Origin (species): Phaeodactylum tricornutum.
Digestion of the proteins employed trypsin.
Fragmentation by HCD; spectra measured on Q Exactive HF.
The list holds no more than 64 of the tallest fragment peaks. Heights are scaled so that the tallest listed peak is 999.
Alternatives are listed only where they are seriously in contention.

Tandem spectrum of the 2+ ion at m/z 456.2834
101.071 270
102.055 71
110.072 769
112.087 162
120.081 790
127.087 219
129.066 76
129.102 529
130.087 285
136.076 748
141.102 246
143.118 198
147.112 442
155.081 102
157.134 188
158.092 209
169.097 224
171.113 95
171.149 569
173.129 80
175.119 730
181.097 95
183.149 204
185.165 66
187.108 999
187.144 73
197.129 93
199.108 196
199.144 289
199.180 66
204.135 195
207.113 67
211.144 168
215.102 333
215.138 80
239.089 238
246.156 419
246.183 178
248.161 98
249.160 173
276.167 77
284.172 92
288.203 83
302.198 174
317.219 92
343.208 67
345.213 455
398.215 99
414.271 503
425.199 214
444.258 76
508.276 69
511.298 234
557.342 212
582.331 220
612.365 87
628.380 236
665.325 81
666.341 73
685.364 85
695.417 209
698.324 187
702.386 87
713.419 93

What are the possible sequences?
- VVTPTPLGK - 99%

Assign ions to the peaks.
129.102 is y1-H2O, 130.087 is y1-NH3, 147.112 is y1, 171.149 is a2, 187.108 is y2-NH3, 199.144 is b2, 204.135 is y2, 249.160 is y5-H2O 2+, 317.219 is y3, 414.271 is y4, 612.365 is y6, 713.419 is y7
Further peaks fit a co-eluting peptide: DVLALGGHK [z=2] - 215.102 is b2, 284.172 is y2, 398.215 is y4, 511.298 is y5, 582.331 is y6, 695.417 is y7